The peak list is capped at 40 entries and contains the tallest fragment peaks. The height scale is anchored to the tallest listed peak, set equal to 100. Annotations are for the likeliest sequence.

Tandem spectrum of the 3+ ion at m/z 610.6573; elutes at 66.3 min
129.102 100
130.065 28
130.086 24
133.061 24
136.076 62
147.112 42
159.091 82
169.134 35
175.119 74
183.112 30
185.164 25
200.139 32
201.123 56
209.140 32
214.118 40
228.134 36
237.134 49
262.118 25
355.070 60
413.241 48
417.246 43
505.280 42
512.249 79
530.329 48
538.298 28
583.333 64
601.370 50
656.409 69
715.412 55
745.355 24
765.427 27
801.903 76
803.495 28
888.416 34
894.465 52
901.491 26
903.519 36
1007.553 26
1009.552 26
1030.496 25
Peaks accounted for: 159.091 (W immonium), 175.119 (y1), 201.123 (a2), 715.412 (y6), 601.370 (y5), 530.329 (y4), 417.246 (y3), 901.491 (y7)
Interpretation: EVNKLSEQWNALIER with an M+1 precursor [strong, 90%]
Mods: none; Explained intensity: 25%

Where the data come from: In terms of species, the sample is from Nasonia vitripennis. Digestion was done with trypsin. The mass spectrometer was Q Exactive HF.